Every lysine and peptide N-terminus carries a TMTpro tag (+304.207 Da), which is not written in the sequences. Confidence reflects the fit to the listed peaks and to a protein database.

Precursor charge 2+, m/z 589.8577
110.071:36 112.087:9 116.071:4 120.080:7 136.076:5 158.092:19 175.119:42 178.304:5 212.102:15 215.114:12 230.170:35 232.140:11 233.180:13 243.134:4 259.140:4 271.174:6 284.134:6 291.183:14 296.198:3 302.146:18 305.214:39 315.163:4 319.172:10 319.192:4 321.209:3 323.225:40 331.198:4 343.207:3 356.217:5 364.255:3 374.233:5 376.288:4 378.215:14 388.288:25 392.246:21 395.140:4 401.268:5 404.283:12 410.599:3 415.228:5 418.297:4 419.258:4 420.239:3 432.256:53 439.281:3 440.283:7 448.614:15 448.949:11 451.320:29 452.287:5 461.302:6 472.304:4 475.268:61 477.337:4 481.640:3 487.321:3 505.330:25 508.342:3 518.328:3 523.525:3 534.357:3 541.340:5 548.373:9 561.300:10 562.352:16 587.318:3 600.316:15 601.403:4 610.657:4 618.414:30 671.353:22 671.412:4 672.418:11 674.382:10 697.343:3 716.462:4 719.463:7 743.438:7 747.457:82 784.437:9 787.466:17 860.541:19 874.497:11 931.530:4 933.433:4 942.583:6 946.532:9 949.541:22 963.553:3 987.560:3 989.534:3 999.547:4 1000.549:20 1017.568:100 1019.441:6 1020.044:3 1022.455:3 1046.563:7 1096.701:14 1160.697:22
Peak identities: immonium R-NH3 112.087, y1-NH3 158.092, y1 175.119, y2-NH3 215.114, y2 232.140, y3-NH3 302.146, whole tag 305.214, y3 319.172, LLE internal 356.217, a1 364.255, b1 392.246, y4-NH3 415.228, y4 432.256, a2 477.337, b2-H2O 487.321, b2 505.330, y5 561.300, b3 618.414, y6 674.382, a4 719.463, b4 747.457, y7 787.466, b5 860.541
Likeliest peptide: SLLEISGR
Confidence: 99%
PTMs: only the fixed ones
Elemental formula: C45[13C]7H92N12[15N]2O16
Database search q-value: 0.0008
Source protein: MTOR-associated protein MEAK7 (Meak7, Q8K0P3)
Protein positions: 433-440
Neutral mass: 1177.701 Da
Order not fixed by the main ion series: none

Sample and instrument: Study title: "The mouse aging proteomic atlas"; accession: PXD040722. Organism of origin: Mus musculus. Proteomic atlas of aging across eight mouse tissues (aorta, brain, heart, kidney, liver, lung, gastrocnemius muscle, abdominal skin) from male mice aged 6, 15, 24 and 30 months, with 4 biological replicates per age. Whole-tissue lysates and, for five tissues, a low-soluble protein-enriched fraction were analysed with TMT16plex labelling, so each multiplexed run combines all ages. Sample conditions: strain: C57BL/6J; genotype: wild type; mixed in run: ages 6, 15, 24 and 30 months. The digestion used trypsin. Tandem mass spectra were obtained on Orbitrap Fusion Lumos.